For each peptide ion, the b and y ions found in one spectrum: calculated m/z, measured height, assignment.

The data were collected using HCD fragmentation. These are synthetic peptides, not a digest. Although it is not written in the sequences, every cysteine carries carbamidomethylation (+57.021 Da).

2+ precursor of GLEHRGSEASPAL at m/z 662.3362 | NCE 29
132.102 30 y1+
171.113 40 b2+
203.139 60 y2+
300.192 999 y3+
387.224 140 y4+
433.709 40 b8++
437.214 20 b4+
458.261 10 y5+
469.228 110 b9++
512.744 480 b10++
561.270 330 b11++
577.283 30 y11++
593.315 40 b5+
596.789 689 b12++
737.369 30 b7+
866.411 100 b8+
887.458 30 y9+
937.449 190 b9+
1024.481 779 b10+
1153.560 30 y11+
1192.571 50 b12+

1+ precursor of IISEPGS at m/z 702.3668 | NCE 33
163.071 60 y2+
227.175 210 b2+
260.124 999 y3+
314.207 90 b3+
389.167 20 y4+
443.250 30 b4+

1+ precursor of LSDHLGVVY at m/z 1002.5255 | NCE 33
281.150 30 y2+
437.239 60 y4+
453.209 899 b4+
566.293 679 b5+
623.315 789 b6+
687.382 80 y6+
722.383 999 b7+
802.409 20 y7+
821.452 430 b8+

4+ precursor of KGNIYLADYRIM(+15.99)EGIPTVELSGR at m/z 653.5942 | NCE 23
232.140 40 y2+
319.172 120 y3+
330.687 40 y6++
345.203 10 b6++
429.738 979 y8++
432.257 150 y4+
528.601 30 b13+++
547.608 50 b14+++
561.299 290 y5+
576.314 60 b5+
651.336 10 b17+++
660.367 120 y6+
679.354 10 y18+++
689.398 20 b6+
727.877 30 b12++
761.415 80 y7+
771.403 30 y20+++
792.398 40 b13++
820.909 340 b14++
858.468 240 y8+
868.954 20 y15++
875.462 50 b8+
877.451 999 b15++
976.501 100 b17++
1026.035 30 b18++
1090.556 30 b19++

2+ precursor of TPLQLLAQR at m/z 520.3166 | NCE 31
175.119 190 y1+
199.108 410 b2+
303.178 120 y2+
312.192 270 b3+
364.724 30 y6++
374.215 420 y3+
421.266 70 y7++
440.250 280 b4+
469.793 999 y8++
487.299 619 y4+
553.334 120 b5+
600.383 919 y5+
728.441 999 y6+
841.525 699 y7+
938.578 80 y8+

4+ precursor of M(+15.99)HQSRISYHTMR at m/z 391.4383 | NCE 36
175.119 779 y1+
272.637 170 y4++
285.102 40 b2+
306.159 410 y2+
328.650 30 b5++
397.684 40 y6++
407.207 999 y3+
532.277 30 y8++
544.266 220 y4+
575.793 120 y9++
639.822 110 y10++
794.361 110 y6+

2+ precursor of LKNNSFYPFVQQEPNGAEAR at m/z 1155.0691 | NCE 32
175.119 40 y1+
242.186 50 b2+
246.156 100 y2+
356.229 60 b3+
375.199 40 y3+
446.236 20 y4+
470.272 30 b4+
503.257 50 y5+
557.304 30 b5+
617.300 20 y6+
704.373 70 b6+
714.353 370 y7+
721.855 30 y13++
843.396 110 y8+
867.436 150 b7+
971.454 120 y9+
1098.527 30 y19++
1099.513 240 y10+
1111.557 20 b9+
1198.581 140 y11+
1210.625 50 b10+
1338.684 20 b11+
1345.650 70 y12+
1442.702 999 y13+
1595.785 20 b13+
1605.766 240 y14+
1752.834 60 y15+
1839.866 40 y16+
1953.909 20 y17+

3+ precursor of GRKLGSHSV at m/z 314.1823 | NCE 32
118.086 749 y1+
205.118 262 y2+
214.130 737 b2+
228.158 175 b4++
342.177 175 y3+
342.225 999 b3+
368.714 849 b7++
412.230 125 b8++
455.309 75 b4+
486.231 250 y5+
512.330 112 b5+
599.362 150 b6+

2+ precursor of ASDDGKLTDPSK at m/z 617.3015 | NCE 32
147.113 150 y1+
159.076 80 b2+
234.145 150 y2+
274.103 20 b3+
331.198 999 y3+
389.130 50 b4+
423.240 40 y8++
446.152 40 b5+
446.225 50 y4+
480.753 50 y9++
538.267 70 y10++
547.272 80 y5+
574.247 70 b6+
581.783 150 y11++
660.356 150 y6+
687.331 80 b7+
788.378 20 b8+
845.473 100 y8+
903.405 430 b9+
960.500 50 y9+
1075.527 60 y10+
1087.490 20 b11+
1162.559 10 y11+

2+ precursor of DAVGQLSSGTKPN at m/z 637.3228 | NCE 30
133.061 40 y1+
187.071 719 b2+
230.114 629 y2+
286.140 430 b3+
343.161 180 b4+
358.208 220 y3+
466.246 70 y9++
471.220 160 b5+
516.278 270 y5+
584.304 230 b6+
603.310 430 y6+
671.336 70 b7+
690.342 999 y7+
803.426 749 y8+
931.484 160 y9+
988.506 739 y10+

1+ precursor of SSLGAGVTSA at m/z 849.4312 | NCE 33
177.087 431 y2+
278.135 999 y3+
345.177 726 b4+
416.214 795 b5+
434.225 250 y5+
473.235 863 b6+
572.304 568 b7+
673.352 250 b8+

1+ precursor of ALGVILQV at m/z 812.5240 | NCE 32
185.128 100 b2+
242.150 529 b3+
246.145 180 y2+
341.218 999 b4+
359.229 110 y3+
454.302 639 b5+
472.313 30 y4+
567.386 140 b6+
695.445 40 b7+

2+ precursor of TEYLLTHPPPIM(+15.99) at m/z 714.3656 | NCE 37
166.053 270 y1+
231.098 749 b2+
279.137 50 y2+
376.190 170 y3+
394.161 270 b3+
473.243 410 y4+
507.245 30 b4+
570.296 999 y5+
620.329 20 b5+
707.354 30 y6+
808.402 40 y7+
858.436 30 b7+
921.486 60 y8+
955.488 20 b8+
1034.570 30 y9+
1197.634 20 y10+